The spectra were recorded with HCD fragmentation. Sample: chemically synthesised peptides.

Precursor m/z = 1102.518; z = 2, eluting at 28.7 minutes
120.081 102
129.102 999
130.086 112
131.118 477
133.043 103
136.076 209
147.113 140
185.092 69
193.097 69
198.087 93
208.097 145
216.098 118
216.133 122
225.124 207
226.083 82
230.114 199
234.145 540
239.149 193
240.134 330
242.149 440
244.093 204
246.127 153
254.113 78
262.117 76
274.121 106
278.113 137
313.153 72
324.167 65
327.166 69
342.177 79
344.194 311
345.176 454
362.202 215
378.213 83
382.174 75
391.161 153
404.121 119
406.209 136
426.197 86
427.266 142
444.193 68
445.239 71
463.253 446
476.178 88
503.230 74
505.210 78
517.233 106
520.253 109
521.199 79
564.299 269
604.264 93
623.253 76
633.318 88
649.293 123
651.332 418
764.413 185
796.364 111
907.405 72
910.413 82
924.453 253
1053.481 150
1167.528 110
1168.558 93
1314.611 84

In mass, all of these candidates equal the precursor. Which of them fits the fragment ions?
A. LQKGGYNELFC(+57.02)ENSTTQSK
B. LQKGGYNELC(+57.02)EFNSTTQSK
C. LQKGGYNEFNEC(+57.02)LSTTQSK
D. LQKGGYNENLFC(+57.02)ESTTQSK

C.

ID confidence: very high
Peak labels: 120.081 [immonium F], 129.102 [y1-H2O+], 130.086 [y1-NH3+], 133.043 [immonium C(cam)], 136.076 [immonium Y], 147.113 [y1+], 198.087 [internal QS-H2O], 216.098 [internal QS], 216.133 [y2-H2O+], 225.124 [b2-NH3+], 226.083 [internal NE-H2O], 230.114 [internal TQ], 234.145 [y2+], 242.149 [b2+], 244.093 [internal NE], 246.127 [internal C(+57.02)L-CO], 262.117 [internal FN], 274.121 [internal C(+57.02)L], 278.113 [internal YN], 344.194 [y3-H2O+], 345.176 [y3-NH3+], 362.202 [y3+], 391.161 [internal NEF], 404.121 [internal NEC(+57.02)], 406.209 [internal KGGY], 427.266 [b4+], 445.239 [y4-H2O+], 463.253 [y4+], 564.299 [y5+], 633.318 [y6-H2O+], 649.293 [y11-NH3++], 651.332 [y6+], 764.413 [y7+], 907.405 [y8-NH3+], 924.453 [y8+], 1053.481 [y9+], 1167.528 [y10+], 1314.611 [y11+]